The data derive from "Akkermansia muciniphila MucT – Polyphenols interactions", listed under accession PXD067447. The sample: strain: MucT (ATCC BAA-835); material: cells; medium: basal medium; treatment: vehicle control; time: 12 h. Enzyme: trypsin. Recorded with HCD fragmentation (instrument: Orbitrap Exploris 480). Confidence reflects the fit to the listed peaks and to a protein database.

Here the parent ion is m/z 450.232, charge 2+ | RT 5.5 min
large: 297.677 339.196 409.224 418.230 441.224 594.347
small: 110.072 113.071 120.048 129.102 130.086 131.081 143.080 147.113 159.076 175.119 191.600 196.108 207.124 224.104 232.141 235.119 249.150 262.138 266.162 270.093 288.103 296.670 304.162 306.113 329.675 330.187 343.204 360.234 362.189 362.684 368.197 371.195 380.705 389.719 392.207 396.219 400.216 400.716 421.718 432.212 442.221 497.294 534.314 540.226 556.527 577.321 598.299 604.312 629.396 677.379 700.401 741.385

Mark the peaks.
{"110.07": "H immonium", "131.08": "a2", "159.08": "b2", "175.12": "y1", "207.12": "PH-28 internal", "232.14": "y2", "235.12": "PH internal", "249.15": "y4^2", "266.16": "HK internal", "288.10": "b3-18", "297.68": "y5^2", "306.11": "b3", "339.20": "y6-64^2", "360.23": "y3", "362.68": "y6-17^2", "371.20": "y6^2", "389.72": "y7-64^2", "418.23": "precursor-64^2", "421.72": "y7^2", "441.22": "precursor-18^2", "497.29": "y4", "540.23": "b5", "577.32": "y5-17", "594.35": "y5", "741.39": "y6"}

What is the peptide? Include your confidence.
  GTM(ox)PHKGR	99%